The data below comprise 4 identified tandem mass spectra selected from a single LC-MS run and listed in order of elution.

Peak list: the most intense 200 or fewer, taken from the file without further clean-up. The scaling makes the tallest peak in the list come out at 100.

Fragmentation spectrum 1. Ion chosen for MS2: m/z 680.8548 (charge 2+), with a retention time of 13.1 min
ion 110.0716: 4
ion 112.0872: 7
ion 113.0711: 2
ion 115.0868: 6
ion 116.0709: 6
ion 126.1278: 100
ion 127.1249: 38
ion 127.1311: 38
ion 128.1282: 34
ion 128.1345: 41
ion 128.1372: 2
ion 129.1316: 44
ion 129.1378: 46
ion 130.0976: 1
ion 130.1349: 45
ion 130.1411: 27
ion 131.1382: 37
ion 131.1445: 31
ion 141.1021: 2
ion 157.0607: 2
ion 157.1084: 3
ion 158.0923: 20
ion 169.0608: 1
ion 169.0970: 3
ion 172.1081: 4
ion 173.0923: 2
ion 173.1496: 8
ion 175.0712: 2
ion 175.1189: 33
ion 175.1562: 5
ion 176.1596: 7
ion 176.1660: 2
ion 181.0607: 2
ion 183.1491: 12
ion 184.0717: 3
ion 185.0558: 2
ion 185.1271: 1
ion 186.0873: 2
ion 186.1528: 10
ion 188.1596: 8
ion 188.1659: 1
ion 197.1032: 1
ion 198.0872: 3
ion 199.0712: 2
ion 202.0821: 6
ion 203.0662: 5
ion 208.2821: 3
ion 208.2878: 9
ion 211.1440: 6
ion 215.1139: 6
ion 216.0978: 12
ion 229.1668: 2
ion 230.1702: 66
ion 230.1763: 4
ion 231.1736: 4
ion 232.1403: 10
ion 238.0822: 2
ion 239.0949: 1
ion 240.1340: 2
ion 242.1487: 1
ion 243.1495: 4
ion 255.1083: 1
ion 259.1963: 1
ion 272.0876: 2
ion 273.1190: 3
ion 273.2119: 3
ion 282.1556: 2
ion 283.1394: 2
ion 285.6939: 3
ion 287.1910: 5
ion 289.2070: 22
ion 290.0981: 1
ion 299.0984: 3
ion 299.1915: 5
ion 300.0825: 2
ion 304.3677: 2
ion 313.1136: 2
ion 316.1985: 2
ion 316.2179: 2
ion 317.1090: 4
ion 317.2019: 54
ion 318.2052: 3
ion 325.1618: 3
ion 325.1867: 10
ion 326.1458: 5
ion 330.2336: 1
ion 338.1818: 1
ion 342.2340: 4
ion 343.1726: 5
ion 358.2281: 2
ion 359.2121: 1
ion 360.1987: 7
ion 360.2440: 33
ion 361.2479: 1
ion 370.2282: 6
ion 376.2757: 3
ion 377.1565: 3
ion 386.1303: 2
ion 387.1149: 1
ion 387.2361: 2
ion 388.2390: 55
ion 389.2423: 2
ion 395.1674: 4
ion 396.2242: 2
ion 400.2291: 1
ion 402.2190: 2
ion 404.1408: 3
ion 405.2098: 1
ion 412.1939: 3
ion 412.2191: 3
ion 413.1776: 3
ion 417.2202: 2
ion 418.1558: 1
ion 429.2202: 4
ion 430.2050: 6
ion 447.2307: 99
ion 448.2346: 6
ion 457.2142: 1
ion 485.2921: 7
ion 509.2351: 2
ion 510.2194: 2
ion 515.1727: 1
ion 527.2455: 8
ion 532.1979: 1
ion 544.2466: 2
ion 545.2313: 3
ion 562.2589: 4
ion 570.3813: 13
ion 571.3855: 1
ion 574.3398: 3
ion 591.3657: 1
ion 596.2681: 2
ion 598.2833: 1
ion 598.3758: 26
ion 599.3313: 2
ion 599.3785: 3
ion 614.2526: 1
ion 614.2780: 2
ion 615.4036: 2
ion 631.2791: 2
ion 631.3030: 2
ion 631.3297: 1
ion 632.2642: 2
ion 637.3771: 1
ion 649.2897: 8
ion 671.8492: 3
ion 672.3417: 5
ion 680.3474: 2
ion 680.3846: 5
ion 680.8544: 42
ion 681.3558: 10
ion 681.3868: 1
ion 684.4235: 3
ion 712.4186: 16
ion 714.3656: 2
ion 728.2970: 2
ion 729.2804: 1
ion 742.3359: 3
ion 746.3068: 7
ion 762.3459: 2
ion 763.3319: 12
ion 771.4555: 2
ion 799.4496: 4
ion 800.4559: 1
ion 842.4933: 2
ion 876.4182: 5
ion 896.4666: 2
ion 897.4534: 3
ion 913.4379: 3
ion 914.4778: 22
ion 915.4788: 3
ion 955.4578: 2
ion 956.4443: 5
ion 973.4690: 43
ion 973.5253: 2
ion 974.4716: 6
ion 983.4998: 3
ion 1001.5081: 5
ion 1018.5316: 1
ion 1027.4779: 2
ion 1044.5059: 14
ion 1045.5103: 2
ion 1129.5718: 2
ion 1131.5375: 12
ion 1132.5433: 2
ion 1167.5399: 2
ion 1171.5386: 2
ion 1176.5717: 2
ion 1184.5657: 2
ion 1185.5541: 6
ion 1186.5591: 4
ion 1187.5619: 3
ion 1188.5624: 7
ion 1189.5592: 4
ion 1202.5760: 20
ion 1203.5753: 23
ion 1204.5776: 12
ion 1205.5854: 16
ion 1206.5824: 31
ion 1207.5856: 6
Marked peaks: 175.12 is y1 +R | 232.14 is y2 +G | 360.20 is y3 +Q | 447.23 is y4 +S | 562.26 is y5 +D | 649.29 is y6 +S | 763.33 is y7 +N | 876.42 is y8 +I | 973.47 is y9 +P | 1044.51 is y10 +A | 317.20 is b1 +[TMT6plex]-S | 388.24 is b2 +A | 485.29 is b3 +P | 598.38 is b4 +I | 712.42 is b5 +N | 799.45 is b6 +S | 914.48 is b7 +D | 1001.51 is b8 +S | 1129.57 is b9 +Q | 157.11 is y1-H2O | 158.09 is y1-NH3 | 215.11 is y2-NH3 | 343.17 is y3-NH3 | 429.22 is y4-H2O | 430.21 is y4-NH3 | 544.25 is y5-H2O | 545.23 is y5-NH3 | 273.12 is y5-NH3^2 | 631.28 is y6-H2O | 632.26 is y6-NH3 | 746.31 is y7-NH3 | 955.46 is y9-H2O | 956.44 is y9-NH3 | 1027.48 is y10-NH3 | 370.23 is b2-H2O | 896.47 is b7-H2O | 897.45 is b7-NH3 | 983.50 is b8-H2O | 289.21 is a1 | 360.24 is a2 | 570.38 is a4 | 684.42 is a5 | 771.46 is a6 | 671.85 is precursor-H2O^2 | 672.34 is precursor-NH3^2 | 680.85 is precursor^2 | 141.10 is internal AP-CO | 169.10 is internal AP | 175.07 is internal SD-CO | 183.15 is internal PI-CO | 184.07 is internal NS-H2O | 185.06 is internal SD-H2O | 186.09 is internal QG | 198.09 is internal SQ-H2O | 202.08 is internal NS | 203.07 is internal SD | 211.14 is internal PI | 216.10 is internal SQ | 272.09 is internal SDS-H2O | 290.10 is internal SDS | 299.10 is internal NSD-H2O | 317.11 is internal NSD | 325.19 is internal PIN | 396.22 is internal APIN | 404.14 is internal NSDS | 412.22 is internal PINS | 418.16 is internal SDSQ | 527.25 is internal PINSD | 614.28 is internal PINSDS | 112.09 is immonium R-NH3 | 230.17 is whole tag | 126.13 is reporter ion | 127.12 is reporter ion | 127.13 is reporter ion | 128.13 is reporter ion | 128.13 is reporter ion | 128.14 is reporter ion | 129.13 is reporter ion | 129.14 is reporter ion | 130.13 is reporter ion | 130.14 is reporter ion | 131.14 is reporter ion | 131.14 is reporter ion | 231.17 is whole tag isotope | 318.21 is b1 isotope | 361.25 is a2 isotope | 389.24 is b2 isotope | 448.23 is y4 isotope | 571.39 is a4 isotope | 599.38 is b4 isotope | 681.36 is precursor^2 isotope | 800.46 is b6 isotope | 915.48 is b7 isotope | 974.47 is y9 isotope | 1045.51 is y10 isotope
Top candidate: [TMT6plex]-SAPINSDSQGR
Probability correct: 0.99
Modified residues: a TMT 6/10/11-plex tag on the N-terminus
Theoretical neutral mass: 1359.6945 Da
Intensity explained: 78%
Protein match: Phosphatidylinositol 5-phosphate 4-kinase type-2 beta (PIP4K2B, P78356)
Position in protein: 124-134
Protein's organism: Homo sapiens
Order not fixed by the main ion series: none

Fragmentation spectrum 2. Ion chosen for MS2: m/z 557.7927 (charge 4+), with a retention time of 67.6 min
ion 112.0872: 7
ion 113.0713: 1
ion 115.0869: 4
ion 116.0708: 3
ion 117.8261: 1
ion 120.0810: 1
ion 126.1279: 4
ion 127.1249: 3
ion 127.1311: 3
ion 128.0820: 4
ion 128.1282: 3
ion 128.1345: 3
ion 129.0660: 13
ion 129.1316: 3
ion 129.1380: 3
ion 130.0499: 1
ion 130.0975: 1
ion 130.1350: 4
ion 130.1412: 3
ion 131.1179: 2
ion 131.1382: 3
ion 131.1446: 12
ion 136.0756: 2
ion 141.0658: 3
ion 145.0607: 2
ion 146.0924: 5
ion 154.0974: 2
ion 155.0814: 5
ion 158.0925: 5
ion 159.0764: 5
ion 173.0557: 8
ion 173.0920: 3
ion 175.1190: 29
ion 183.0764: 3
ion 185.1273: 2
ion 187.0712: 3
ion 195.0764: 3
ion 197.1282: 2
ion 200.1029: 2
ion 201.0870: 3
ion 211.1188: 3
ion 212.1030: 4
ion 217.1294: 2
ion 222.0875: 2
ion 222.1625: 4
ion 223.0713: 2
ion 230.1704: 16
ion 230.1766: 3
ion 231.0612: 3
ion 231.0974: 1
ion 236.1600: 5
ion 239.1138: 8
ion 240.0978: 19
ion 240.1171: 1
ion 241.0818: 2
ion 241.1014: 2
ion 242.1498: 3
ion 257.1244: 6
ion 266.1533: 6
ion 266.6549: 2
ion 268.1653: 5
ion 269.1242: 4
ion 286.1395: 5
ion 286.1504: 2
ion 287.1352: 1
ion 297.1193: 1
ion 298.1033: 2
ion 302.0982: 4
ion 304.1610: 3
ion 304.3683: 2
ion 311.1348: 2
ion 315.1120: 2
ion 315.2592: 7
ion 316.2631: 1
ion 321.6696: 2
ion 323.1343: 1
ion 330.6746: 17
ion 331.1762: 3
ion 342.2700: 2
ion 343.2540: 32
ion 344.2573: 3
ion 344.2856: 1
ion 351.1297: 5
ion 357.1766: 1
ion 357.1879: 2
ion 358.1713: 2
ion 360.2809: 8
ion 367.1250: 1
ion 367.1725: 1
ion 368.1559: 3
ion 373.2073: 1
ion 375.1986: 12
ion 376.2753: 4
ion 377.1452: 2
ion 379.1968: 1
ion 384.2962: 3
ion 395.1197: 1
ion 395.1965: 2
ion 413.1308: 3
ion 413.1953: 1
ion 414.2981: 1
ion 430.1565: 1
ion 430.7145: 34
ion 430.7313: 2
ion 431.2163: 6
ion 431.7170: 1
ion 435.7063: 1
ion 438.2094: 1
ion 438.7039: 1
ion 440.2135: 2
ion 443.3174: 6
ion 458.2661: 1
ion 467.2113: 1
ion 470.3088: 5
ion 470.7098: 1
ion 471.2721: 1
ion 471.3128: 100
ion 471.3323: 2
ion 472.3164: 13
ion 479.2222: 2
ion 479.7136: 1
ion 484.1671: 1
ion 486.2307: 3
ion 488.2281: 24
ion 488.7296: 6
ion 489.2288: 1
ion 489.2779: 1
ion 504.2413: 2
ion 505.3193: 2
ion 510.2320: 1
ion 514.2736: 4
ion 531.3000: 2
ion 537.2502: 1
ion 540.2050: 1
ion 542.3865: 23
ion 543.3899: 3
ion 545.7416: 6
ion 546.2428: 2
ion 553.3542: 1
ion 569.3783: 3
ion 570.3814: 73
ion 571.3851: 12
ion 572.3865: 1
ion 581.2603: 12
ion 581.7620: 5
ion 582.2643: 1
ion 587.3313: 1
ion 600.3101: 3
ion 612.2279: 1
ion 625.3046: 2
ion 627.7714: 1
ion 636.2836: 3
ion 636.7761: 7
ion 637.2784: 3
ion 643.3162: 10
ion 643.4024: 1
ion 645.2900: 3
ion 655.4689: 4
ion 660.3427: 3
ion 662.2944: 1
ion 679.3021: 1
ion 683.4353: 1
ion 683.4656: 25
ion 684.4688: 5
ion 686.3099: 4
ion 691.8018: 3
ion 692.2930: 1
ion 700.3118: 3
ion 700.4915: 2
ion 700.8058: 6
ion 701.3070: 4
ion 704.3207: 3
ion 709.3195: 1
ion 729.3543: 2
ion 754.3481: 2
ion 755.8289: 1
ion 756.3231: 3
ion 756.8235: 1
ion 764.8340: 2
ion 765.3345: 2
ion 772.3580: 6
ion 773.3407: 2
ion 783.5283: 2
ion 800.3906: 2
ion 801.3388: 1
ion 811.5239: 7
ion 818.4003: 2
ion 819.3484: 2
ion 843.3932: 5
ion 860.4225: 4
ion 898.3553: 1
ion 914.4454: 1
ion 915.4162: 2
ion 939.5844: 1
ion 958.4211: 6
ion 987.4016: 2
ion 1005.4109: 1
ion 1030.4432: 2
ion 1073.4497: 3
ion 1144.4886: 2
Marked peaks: 175.12 is y1 +R | 304.16 is y2 +E | 375.20 is y3 +A | 531.30 is y4 +R | 266.15 is y4^2 | 660.34 is y5 +E | 330.67 is y5^2 | 395.20 is y6^2 +E | 860.42 is y7 +A | 430.71 is y7^2 | 488.23 is y8^2 +D | 545.74 is y9^2 +D | 581.26 is y10^2 +A | 645.29 is y11^2 +Q | 709.32 is y12^2 +Q | 773.34 is y13^2 +Q | 440.21 is y15^4 +VL | 343.25 is b1 +[TMT6plex]-I | 471.31 is b2 +Q | 570.38 is b3 +V | 683.47 is b4 +L | 811.52 is b5 +Q | 939.58 is b6 +Q | 158.09 is y1-NH3 | 286.15 is y2-H2O | 287.14 is y2-NH3 | 357.19 is y3-H2O | 358.17 is y3-NH3 | 514.27 is y4-NH3 | 643.32 is y5-NH3 | 321.67 is y5-H2O^2 | 772.36 is y6-NH3 | 843.39 is y7-NH3 | 958.42 is y8-NH3 | 479.22 is y8-H2O^2 | 479.71 is y8-NH3^2 | 1073.45 is y9-NH3 | 1144.49 is y10-NH3 | 636.28 is y11-H2O^2 | 636.78 is y11-NH3^2 | 700.31 is y12-H2O^2 | 700.81 is y12-NH3^2 | 764.83 is y13-NH3^2 | 553.35 is b3-NH3 | 315.26 is a1 | 443.32 is a2 | 542.39 is a3 | 655.47 is a4 | 783.53 is a5 | 159.08 is internal AD-CO | 173.09 is internal AE-CO | 183.08 is internal AE-H2O | 187.07 is internal AD | 200.10 is internal QA | 201.09 is internal AE | 231.06 is internal DD | 242.15 is internal LQ | 257.12 is internal QQ | 302.10 is internal ADD | 430.16 is internal QADD | 486.23 is internal AEER | 112.09 is immonium R-NH3 | 230.17 is whole tag | 126.13 is reporter ion | 127.12 is reporter ion | 127.13 is reporter ion | 128.13 is reporter ion | 128.13 is reporter ion | 129.13 is reporter ion | 129.14 is reporter ion | 130.14 is reporter ion | 130.14 is reporter ion | 131.14 is reporter ion | 131.14 is reporter ion | 266.65 is y4^2 isotope | 316.26 is a1 isotope | 331.18 is y5^2 isotope | 344.26 is b1 isotope | 431.22 is y7^2 isotope | 431.72 is y7^2 2nd isotope | 472.32 is b2 isotope | 488.73 is y8^2 isotope | 489.23 is y8^2 2nd isotope | 543.39 is a3 isotope | 546.24 is y9^2 isotope | 571.39 is b3 isotope | 572.39 is b3 2nd isotope | 581.76 is y10^2 isotope | 582.26 is y10^2 2nd isotope | 637.28 is y11-NH3^2 isotope | 684.47 is b4 isotope | 701.31 is y12-NH3^2 isotope | 765.33 is y13-NH3^2 isotope
Top candidate: [TMT6plex]-IQVLQQQADDAEERAER
Probability correct: 0.99
Modified residues: a TMT 6/10/11-plex tag on the N-terminus
Theoretical neutral mass: 2227.1396 Da
Intensity explained: 72%
Order not fixed by the main ion series: none

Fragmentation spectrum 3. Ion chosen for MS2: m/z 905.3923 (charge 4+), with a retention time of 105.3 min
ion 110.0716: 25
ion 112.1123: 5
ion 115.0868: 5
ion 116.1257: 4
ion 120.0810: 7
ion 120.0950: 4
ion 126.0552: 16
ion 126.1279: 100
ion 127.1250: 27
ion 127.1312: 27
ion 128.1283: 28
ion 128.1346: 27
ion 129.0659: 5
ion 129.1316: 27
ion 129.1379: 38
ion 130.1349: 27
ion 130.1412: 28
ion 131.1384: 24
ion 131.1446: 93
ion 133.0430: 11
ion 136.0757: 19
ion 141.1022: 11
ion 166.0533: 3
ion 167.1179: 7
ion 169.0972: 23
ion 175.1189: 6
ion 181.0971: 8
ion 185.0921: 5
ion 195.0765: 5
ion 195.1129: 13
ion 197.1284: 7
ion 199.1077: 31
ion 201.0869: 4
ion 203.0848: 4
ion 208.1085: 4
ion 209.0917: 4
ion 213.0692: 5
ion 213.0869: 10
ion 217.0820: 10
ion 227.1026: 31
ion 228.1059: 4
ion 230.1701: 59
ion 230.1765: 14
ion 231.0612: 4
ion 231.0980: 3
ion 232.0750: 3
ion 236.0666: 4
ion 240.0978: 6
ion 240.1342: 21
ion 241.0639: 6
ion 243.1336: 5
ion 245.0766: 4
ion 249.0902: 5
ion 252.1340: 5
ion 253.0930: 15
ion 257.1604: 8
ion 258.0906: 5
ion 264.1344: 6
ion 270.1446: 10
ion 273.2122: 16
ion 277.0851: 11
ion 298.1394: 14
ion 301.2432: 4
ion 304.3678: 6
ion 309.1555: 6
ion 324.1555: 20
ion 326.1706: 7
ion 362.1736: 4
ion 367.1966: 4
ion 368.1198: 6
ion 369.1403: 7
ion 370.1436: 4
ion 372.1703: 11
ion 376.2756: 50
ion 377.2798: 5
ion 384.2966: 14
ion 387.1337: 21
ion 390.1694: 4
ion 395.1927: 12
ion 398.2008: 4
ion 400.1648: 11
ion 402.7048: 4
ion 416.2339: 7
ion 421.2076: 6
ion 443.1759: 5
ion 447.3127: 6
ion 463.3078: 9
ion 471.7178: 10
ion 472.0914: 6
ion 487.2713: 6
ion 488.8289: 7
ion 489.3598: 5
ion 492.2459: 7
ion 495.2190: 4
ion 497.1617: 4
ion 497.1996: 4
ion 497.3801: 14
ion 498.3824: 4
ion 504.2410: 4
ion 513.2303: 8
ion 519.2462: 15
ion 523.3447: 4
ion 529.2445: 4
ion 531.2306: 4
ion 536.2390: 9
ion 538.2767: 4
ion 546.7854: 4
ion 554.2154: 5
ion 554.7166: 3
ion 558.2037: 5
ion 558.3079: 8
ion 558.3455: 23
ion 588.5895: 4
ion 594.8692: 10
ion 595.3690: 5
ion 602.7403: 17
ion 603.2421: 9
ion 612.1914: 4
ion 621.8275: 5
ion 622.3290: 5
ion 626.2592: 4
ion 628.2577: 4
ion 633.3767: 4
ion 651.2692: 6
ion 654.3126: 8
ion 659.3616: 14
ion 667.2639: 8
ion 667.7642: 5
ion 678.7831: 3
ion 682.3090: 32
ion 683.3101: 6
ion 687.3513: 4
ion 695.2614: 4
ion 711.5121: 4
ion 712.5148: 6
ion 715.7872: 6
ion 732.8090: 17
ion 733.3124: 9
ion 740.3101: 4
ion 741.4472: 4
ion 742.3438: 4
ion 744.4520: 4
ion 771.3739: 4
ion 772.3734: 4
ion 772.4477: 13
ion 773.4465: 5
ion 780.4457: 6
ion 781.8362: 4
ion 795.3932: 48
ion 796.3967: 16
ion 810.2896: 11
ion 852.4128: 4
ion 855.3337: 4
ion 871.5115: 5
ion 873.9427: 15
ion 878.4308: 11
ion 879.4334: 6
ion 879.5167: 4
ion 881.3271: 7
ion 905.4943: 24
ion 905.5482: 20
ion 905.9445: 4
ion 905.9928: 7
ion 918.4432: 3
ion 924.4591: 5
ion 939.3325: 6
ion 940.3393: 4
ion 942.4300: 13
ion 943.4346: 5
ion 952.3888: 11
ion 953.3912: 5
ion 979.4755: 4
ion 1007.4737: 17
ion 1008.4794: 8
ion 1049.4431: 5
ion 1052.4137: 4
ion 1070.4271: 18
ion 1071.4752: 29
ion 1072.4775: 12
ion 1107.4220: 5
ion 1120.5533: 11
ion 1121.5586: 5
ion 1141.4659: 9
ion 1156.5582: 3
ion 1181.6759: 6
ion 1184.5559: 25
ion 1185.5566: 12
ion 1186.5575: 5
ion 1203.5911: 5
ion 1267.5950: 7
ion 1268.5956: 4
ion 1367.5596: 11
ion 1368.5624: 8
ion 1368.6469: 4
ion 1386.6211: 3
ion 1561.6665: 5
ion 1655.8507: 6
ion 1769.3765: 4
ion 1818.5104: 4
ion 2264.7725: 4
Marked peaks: 513.23 is y4 | 628.26 is y5 +D | 1070.43 is y9 | 1141.47 is y10 +A | 1367.56 is y12 +PE | 732.81 is y13^2 +P | 1561.67 is y14 +P | 519.25 is b2 +[TMT6plex]-C[Carbamidomethyl]E | 682.31 is b3 +Y | 795.39 is b4 +L | 942.43 is b5 +M[Oxidation] | 1071.48 is b6 +E | 1184.56 is b7 +L | 243.13 is y2-H2O | 495.22 is y4-H2O | 1052.41 is y9-H2O | 878.43 is b5-CH4SO | 1007.47 is b6-CH4SO | 1120.55 is b7-CH4SO | 1267.60 is b8-CH4SO | 1368.65 is b9-CH4SO | 654.31 is a3 | 1156.56 is a7 | 240.13 is internal PAA | 252.13 is internal TPA-H2O | 270.14 is internal TPA | 298.14 is internal PEA | 324.16 is internal PEP | 362.17 is internal LM[Oxidation]T | 368.12 is internal DDH | 387.13 is internal C[Carbamidomethyl]PE | 390.17 is internal LM[Oxidation]E | 395.19 is internal PPEA | 400.16 is internal PAAC[Carbamidomethyl] | 421.21 is internal PEPP | 443.18 is internal PTED | 492.25 is internal PPPEA | 497.16 is internal EDDH | 558.20 is internal PTEDD | 626.26 is internal PAAC[Carbamidomethyl]PE | 695.26 is internal PTEDDH | 110.07 is immonium H | 133.04 is immonium C(cam) | 136.08 is immonium Y | 230.17 is whole tag | 126.13 is reporter ion | 127.13 is reporter ion | 127.13 is reporter ion | 128.13 is reporter ion | 128.13 is reporter ion | 129.13 is reporter ion | 129.14 is reporter ion | 130.13 is reporter ion | 130.14 is reporter ion | 131.14 is reporter ion | 131.14 is reporter ion | 683.31 is b3 isotope | 733.31 is y13^2 isotope | 796.40 is b4 isotope | 879.43 is b5-CH4SO isotope | 943.43 is b5 isotope | 1008.48 is b6-CH4SO isotope | 1072.48 is b6 isotope | 1121.56 is b7-CH4SO isotope | 1185.56 is b7 isotope | 1186.56 is b7 2nd isotope | 1268.60 is b8-CH4SO isotope | 1368.56 is y12 isotope
Top candidate: [TMT6plex]-C[Carbamidomethyl]EYLM[Oxidation]ELM[Oxidation]TPAAC[Carbamidomethyl]PEPPPEAPTEDDHDEL
Probability correct: 0.90
Modified residues: a TMT 6/10/11-plex tag on the N-terminus, carbamidomethylation on C1, oxidation on M5, oxidation on M8 and carbamidomethylation on C13
Theoretical neutral mass: 3617.5397 Da
Intensity explained: 53%
Protein match: Glucosidase 2 subunit beta (PRKCSH, P14314)
Position in protein: 500-528
Protein's organism: Homo sapiens
Order not fixed by the main ion series: C1-E2, M8-E15, P18-E19, P21-D24, H26-L29

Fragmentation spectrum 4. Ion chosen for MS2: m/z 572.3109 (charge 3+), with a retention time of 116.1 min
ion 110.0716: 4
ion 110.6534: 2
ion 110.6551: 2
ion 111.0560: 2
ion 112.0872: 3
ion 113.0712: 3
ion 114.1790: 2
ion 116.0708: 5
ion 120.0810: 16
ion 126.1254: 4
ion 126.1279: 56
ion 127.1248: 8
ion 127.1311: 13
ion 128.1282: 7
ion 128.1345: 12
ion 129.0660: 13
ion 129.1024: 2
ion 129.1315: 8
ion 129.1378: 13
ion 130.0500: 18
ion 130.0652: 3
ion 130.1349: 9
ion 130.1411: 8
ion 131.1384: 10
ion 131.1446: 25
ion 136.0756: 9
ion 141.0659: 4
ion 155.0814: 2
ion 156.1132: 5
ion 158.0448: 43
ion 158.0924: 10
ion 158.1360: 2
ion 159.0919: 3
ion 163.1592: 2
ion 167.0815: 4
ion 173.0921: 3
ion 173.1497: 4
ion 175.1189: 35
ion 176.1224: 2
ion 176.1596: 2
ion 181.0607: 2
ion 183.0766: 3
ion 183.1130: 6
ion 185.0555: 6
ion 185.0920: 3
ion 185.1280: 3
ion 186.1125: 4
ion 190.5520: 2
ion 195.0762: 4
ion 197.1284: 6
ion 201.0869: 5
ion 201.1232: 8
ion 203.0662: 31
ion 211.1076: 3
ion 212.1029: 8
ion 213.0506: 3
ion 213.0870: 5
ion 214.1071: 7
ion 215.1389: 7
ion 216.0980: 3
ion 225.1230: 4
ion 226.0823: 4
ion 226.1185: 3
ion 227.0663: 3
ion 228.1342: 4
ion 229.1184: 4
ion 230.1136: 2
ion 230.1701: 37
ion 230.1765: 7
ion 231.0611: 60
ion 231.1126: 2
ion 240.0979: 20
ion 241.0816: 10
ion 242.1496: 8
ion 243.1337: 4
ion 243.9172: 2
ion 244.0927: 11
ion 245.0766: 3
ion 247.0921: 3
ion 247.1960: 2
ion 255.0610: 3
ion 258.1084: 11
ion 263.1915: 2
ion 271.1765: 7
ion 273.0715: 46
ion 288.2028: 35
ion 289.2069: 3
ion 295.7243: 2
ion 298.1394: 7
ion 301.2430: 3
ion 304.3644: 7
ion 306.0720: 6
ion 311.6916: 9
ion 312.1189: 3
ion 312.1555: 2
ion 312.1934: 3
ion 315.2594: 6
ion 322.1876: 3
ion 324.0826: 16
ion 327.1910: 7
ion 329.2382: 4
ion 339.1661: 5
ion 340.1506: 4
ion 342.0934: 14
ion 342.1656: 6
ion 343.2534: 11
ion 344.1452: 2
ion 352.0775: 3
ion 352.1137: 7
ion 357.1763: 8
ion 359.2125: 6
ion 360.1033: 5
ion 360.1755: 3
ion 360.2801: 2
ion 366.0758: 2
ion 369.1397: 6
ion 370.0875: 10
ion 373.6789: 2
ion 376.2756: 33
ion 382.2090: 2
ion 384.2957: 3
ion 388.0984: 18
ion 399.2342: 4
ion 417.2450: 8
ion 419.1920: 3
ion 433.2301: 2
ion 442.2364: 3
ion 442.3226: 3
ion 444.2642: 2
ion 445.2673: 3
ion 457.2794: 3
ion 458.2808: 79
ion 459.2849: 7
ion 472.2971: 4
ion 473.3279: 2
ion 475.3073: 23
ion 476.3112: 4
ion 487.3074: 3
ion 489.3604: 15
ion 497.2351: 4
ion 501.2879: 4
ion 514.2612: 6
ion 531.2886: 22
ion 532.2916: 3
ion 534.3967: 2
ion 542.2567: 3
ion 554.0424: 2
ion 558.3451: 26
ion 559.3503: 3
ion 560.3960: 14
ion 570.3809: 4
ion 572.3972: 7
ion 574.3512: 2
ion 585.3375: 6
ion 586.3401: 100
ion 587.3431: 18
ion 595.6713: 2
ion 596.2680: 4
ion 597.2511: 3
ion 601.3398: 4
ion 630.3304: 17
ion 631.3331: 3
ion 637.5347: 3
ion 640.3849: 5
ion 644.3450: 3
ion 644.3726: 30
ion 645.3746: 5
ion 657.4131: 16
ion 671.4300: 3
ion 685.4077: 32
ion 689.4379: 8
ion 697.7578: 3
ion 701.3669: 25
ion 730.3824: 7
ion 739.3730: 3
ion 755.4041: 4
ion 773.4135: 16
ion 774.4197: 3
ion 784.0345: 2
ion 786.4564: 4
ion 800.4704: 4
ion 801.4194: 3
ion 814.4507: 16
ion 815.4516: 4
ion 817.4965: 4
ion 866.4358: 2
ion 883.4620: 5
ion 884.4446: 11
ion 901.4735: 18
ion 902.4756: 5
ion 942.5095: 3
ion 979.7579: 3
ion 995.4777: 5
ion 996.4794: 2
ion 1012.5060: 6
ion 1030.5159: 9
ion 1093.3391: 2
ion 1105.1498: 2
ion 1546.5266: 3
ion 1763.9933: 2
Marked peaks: 175.12 is y1 +R | 288.20 is y2 +L | 417.25 is y3 +E | 531.29 is y4 +N | 644.37 is y5 +L | 773.41 is y6 +E | 901.47 is y7 +Q | 1030.52 is y8 +E | 343.25 is b1 +[TMT6plex]-L | 458.28 is b2 +D | 586.34 is b3 +Q | 685.41 is b4 +V | 814.45 is b5 +E | 942.51 is b6 +Q | 158.09 is y1-NH3 | 271.18 is y2-NH3 | 399.23 is y3-H2O | 514.26 is y4-NH3 | 755.40 is y6-H2O | 883.46 is y7-H2O | 884.44 is y7-NH3 | 442.24 is y7-H2O^2 | 1012.51 is y8-H2O | 315.26 is a1 | 558.35 is a3 | 657.41 is a4 | 786.46 is a5 | 339.17 is internal QVE-H2O | 357.18 is internal QVE | 112.09 is immonium R-NH3 | 230.17 is whole tag | 126.13 is reporter ion | 126.13 is reporter ion | 127.12 is reporter ion | 127.13 is reporter ion | 128.13 is reporter ion | 128.13 is reporter ion | 129.13 is reporter ion | 129.14 is reporter ion | 130.13 is reporter ion | 130.14 is reporter ion | 131.14 is reporter ion | 131.14 is reporter ion | 176.12 is y1 isotope | 289.21 is y2 isotope | 459.28 is b2 isotope | 532.29 is y4 isotope | 559.35 is a3 isotope | 587.34 is b3 isotope | 645.37 is y5 isotope | 774.42 is y6 isotope | 815.45 is b5 isotope | 902.48 is y7 isotope
Top candidate: [TMT6plex]-LDQVEQELNELR
Probability correct: 0.99
Modified residues: a TMT 6/10/11-plex tag on the N-terminus
Theoretical neutral mass: 1713.9100 Da
Intensity explained: 46%
Protein match: Structural maintenance of chromosomes protein 3 (SMC3, Q9UQE7)
Position in protein: 840-851
Protein's organism: Homo sapiens
Order not fixed by the main ion series: none

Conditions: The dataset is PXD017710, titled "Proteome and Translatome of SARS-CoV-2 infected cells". Origin (species): Homo sapiens. Conditions of this sample: run type: fraction series; material: cells; fraction: 2. Proteolysis was carried out with trypsin. MS/MS on Q Exactive HF, fragmentation by HCD.